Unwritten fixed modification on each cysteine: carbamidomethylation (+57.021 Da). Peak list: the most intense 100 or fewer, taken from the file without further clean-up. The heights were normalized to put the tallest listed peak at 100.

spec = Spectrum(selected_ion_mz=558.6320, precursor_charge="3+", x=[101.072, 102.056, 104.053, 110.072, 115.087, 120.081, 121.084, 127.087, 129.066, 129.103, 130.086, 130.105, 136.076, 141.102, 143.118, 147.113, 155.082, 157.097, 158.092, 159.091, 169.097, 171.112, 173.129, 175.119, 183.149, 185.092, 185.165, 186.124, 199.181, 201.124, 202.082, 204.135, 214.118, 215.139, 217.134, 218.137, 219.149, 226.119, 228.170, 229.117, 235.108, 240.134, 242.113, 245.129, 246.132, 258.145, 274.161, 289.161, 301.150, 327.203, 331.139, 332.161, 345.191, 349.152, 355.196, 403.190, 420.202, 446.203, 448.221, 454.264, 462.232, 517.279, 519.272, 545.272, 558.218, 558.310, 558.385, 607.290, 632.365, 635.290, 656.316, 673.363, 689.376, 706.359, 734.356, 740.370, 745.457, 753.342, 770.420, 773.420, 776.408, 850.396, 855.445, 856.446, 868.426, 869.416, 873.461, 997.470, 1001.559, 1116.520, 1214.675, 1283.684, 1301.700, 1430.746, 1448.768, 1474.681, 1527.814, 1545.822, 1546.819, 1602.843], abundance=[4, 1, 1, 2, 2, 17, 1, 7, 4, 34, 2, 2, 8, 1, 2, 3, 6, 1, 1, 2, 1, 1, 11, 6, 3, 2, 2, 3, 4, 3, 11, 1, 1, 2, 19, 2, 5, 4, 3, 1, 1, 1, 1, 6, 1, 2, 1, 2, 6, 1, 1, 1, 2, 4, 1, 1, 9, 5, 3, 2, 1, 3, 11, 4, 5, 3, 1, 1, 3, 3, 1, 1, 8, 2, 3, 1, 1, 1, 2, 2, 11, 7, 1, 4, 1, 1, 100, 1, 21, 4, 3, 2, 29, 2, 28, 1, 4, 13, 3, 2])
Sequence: AGPFSNVKPSGLVMNR
Confidence: confident
Lower-ranked matches: -
Modified residues: none
Molecular formula: C73H120N22O21S
Mass error: +1.3 ppm
Explained intensity: 73%
Cleavages seen: 13 of 15
Protein match: Uncharacterized protein (Tb11.01.8770, Q380Y7)
Position in protein: 9-24
Protein's organism: Trypanosoma brucei
Precursor neutral mass: 1672.874 Da
Ions assigned: y8 = 873.461; y12 = 1301.700; y13 = 1448.768; y9 = 1001.559; internal PF-CO = 217.134; immonium F = 120.081; y14 = 1545.822; y7 = 776.408; internal SN = 202.082; y4 = 519.272; y3 = 420.202; y6 = 689.376; internal GP-CO = 127.087; internal GP = 155.082; internal SNV = 301.150; internal PF = 245.129; y1 = 175.119; internal PFSN = 446.203; b3 = 226.119; y14-H2O = 1527.814; internal FSN = 349.152; internal PFSNV = 545.272; a2 = 101.072; b2 = 129.066; internal FSNV = 448.221; internal NV-CO = 186.124; y11 = 1214.675; y14+i = 1546.819; internal VK = 228.170; y14(2+) = 773.420; y12-H2O = 1283.684; y13-H2O = 1430.746; internal PF-CO+i = 218.137; internal PS = 185.092; internal GL-CO = 143.118; internal SGL = 258.145; y15 = 1602.843; y2 = 289.161; internal PSGLV = 454.264; y6(2+) = 345.191; internal PFS = 332.161; internal FS = 235.108; internal PSGL = 355.196; internal PSG = 242.113; immonium F+i = 121.084; internal PS-CO = 157.097; y8-H2O = 855.445; internal NV = 214.118; internal GL = 171.112; internal FSN-H2O = 331.139; internal SGL-H2O = 240.134; internal PFSNVK = 673.363; y1-NH3 = 158.092; immonium M = 104.053; internal PF+i = 246.132

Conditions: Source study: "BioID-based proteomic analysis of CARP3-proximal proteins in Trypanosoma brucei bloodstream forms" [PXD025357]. The specimen is from Trypanosoma brucei. Experimental condition: material: cells; time: bloodstream form. The protease here was trypsin. What were the spectra measured on? Q Exactive. These are deconvoluted peaks, so an ion of higher charge, the precursor included, can appear at its 1+ m/z.